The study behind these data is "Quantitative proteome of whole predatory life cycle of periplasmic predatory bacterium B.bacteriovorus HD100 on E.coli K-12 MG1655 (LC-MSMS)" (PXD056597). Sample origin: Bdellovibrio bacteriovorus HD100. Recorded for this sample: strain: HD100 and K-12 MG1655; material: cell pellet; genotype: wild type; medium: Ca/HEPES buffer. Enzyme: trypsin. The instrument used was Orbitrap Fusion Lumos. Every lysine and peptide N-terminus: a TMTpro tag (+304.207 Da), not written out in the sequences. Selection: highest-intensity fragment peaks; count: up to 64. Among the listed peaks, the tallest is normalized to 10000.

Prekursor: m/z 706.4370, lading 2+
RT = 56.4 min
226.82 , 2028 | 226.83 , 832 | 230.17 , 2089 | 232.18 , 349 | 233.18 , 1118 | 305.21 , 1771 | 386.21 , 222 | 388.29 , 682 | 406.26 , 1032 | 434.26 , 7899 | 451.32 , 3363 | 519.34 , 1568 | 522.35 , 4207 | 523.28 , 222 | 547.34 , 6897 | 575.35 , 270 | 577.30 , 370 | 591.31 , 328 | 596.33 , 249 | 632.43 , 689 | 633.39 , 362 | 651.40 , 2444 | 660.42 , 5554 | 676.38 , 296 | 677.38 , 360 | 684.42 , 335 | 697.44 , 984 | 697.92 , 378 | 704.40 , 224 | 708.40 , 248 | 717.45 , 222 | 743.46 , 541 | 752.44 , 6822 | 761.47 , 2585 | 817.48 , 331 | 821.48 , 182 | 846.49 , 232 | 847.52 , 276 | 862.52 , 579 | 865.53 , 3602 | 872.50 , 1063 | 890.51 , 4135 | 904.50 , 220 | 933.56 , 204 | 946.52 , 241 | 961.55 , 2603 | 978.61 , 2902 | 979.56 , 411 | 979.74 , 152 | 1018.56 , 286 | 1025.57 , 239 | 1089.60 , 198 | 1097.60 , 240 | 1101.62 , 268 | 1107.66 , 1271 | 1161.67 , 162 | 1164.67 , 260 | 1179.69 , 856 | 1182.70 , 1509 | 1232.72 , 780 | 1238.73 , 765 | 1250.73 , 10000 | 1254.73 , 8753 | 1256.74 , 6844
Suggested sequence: EIITEAK, 99%
PTMs: only the fixed ones; Elemental formula: C51[13C]14H112N10[15N]4O19; Calculated monoisotopic mass: 1410.8579 Da; Mass error: +1.1 ppm; Bonds covered: 6 of 6; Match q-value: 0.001; Protein match: Membrane protein necessary for nodulation/competitiveness (nfeD, Q6MKS8); Location: 160-166; Taxon: Bdellovibrio bacteriovorus; Precursor neutral mass: 1410.859 Da; Residues the ladder does not order: none
Peak identities: 434.26 (b1), 547.34 (b2), 752.44 (y4), 660.42 (b3), 522.35 (y2), 890.51 (b5), 865.53 (y5), 451.32 (y1), 978.61 (y6), 961.55 (b6), 761.47 (b4), 651.40 (y3), 305.21 (cleaved tag), 519.34 (a2), 872.50 (b5-H2O), 406.26 (a1), 697.44 (precursor-H2O++), 632.43 (a3), 862.52 (a5), 743.46 (b4-H2O), 697.92 (precursor-NH3++), 633.39 (y3-H2O), 847.52 (y5-H2O), 933.56 (a6)